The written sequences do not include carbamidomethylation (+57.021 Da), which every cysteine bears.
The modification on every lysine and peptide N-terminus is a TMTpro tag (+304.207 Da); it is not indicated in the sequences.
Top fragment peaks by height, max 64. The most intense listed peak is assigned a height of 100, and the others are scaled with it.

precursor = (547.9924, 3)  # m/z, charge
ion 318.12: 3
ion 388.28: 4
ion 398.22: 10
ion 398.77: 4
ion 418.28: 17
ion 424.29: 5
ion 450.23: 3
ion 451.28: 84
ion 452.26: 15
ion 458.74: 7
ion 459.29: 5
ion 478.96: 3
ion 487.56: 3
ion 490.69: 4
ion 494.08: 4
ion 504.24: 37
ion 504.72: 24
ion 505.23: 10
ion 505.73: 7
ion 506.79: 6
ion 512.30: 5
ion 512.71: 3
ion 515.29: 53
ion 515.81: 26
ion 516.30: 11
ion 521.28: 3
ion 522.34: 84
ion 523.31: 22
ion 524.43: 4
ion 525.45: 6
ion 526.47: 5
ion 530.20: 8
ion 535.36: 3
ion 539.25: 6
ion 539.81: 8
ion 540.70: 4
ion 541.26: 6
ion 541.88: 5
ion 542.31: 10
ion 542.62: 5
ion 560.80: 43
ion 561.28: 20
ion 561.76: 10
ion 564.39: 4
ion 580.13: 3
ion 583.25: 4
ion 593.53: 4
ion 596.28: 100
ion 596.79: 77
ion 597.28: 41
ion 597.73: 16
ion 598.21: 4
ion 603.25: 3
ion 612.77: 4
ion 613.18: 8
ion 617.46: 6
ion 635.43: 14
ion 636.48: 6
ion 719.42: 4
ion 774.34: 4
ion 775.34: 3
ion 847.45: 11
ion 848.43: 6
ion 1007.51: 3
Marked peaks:
- 451.28: y1 +K
- 522.34: y2 +A
- 635.43: y3 +L
- 398.22: y4²⁺ +C
- 564.39: y7²⁺ +GFQ
- 418.28: b1 +I
- 515.29: b2 +P
- 719.42: b4 +GF
- 847.45: b5 +Q
- 1007.51: b6 +C
- 504.24: b6²⁺
- 560.80: b7²⁺ +L
- 596.28: b8²⁺ +A
- 617.46: y3-H2O
- 542.31: precursor-H2O³⁺
- 452.26: y1 isotope
- 523.31: y2 isotope
- 636.48: y3 isotope
- 848.43: b5 isotope
Suggested sequence: IPGFQCLAK, 99%
Elemental formula: C63[13C]14H126N14[15N]4O18S
Theoretical neutral mass: 1640.9569 Da
Precursor error: -0.9 ppm
Bonds covered: 7 of 8
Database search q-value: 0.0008

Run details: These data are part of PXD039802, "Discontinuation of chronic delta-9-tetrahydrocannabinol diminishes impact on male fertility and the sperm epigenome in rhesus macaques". The sample originates from Macaca mulatta. Conditions of this sample: run type: fraction series; material: seminal fluid; mixed conditions: pre-THC, moderate THC, heavy THC and post-discontinuation samples plus pooled reference. Digestion enzyme: trypsin. Which instrument? Orbitrap Fusion. Low-resolution MS/MS; allow 0.5 m/z on fragment masses.